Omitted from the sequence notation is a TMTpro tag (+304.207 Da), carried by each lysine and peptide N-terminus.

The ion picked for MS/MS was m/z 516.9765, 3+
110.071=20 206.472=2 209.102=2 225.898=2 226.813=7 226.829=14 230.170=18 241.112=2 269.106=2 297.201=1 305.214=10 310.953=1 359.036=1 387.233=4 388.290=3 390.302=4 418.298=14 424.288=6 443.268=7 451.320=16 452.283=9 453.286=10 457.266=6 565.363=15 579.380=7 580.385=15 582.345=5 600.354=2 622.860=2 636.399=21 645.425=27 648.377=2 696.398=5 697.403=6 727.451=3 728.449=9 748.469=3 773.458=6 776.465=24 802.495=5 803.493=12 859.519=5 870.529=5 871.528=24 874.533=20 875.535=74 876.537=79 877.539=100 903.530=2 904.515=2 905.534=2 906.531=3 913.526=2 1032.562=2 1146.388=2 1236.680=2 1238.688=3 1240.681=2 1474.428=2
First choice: IVQMHANK
Chance of being right: 0.99
Other candidates: none close
Monoisotopic mass: 1547.9103 Da; Mass error: -1.7 ppm; Share of listed intensity explained: 26%; Bond coverage: 7 of 7; Precursor neutral mass: 1547.908 Da; Order not fixed by the main ion series: none
Ion assignments: imm(H) (110.071), whole tag (305.214), y4++ (387.233), a1+ (390.302), b1+ (418.298), y1+ (451.320), b5++ (457.266), y2+ (565.363), y3+ (636.399), b3+ (645.425), a4+ (748.469), y4+ (773.458), b4+ (776.465), b5+ (913.526), y6+ (1032.562)

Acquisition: Proteins were digested with trypsin. Instrument = Orbitrap Fusion Lumos.